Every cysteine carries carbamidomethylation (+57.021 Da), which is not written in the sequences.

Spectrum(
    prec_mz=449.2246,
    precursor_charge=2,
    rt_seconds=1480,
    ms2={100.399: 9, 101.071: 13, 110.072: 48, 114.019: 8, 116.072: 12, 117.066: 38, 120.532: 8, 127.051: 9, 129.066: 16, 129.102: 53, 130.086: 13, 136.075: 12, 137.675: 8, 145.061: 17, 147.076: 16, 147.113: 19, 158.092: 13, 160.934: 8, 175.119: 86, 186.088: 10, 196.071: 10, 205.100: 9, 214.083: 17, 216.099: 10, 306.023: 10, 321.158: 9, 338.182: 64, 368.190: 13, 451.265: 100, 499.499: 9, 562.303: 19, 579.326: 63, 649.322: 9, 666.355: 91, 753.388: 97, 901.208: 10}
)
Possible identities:
  GSSSQLYR (prob. 0.99)
Mods: none
Theoretical neutral mass: 896.4352 Da
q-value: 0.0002
Species: Homo sapiens
Precursor neutral mass: 896.435 Da
Order not shown by the fragments: G1-S2
Assignments: immonium Q (101.071), a2 (117.066), b2-H2O (127.051), immonium Y (136.075), b2 (145.061), y1-NH3 (158.092), y1 (175.119), b3-H2O (214.083), internal-SQ (216.099), y2-NH3 (321.158), y2 (338.182), y6-H2O++ (368.190), y3 (451.265), y4-NH3 (562.303), y4 (579.326), y5 (666.355), y6 (753.388)

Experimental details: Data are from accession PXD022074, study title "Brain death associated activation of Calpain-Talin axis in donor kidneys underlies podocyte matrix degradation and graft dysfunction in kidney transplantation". The analysed material came from Homo sapiens. Recorded for this sample: run type: fraction series; material: kidney cortex biopsy, pooled; fraction: gel slice 05. Enzyme used for proteolysis: trypsin. Mass spectrometer: Q Exactive HF.